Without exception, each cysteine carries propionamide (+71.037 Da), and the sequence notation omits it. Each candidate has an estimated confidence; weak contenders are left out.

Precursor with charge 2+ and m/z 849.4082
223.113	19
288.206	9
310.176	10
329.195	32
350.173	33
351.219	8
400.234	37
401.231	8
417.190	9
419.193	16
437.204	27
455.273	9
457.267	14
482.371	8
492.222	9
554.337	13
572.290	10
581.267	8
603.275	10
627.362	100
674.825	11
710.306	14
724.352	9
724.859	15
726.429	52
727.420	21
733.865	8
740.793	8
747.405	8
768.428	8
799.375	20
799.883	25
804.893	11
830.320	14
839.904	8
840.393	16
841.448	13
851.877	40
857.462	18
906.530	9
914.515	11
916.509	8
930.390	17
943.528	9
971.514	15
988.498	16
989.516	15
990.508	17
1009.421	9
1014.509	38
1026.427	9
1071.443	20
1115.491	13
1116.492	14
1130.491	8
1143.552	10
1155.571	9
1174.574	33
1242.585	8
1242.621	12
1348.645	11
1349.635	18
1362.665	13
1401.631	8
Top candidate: SYVSSGEMMVGGLAPGR - high
Monoisotopic mass: 1696.7913 Da
Backbone bonds with an ion: 11 of 16
From protein: Glial fibrillary acidic protein (GFAP, P14136)
Position in protein: 13-29
Stretches of unproven order: S1-Y2, G11-L13, P15-R17
Fragment annotation:
223.113 a2
329.195 y3
350.173 b3
400.234 y4
419.193 b4-H2O
437.204 b4
581.267 b6
627.362 y7
674.825 y14^2
710.306 b7
724.352 y15^2
724.859 y15^2 isotope
726.429 y8
840.393 parent-H2O^2
857.462 y9
988.498 y10
1071.443 b10
1174.574 y12
1348.645 y14

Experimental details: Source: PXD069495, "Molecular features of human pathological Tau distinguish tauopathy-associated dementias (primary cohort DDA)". The biological source of the sample is Homo sapiens. Sample conditions: material: cerebral cortex; clinical group: Alzheimer disease; extract: sarkosyl-insoluble fraction. Digestion of the proteins employed trypsin. These spectra were measured on timsTOF Pro.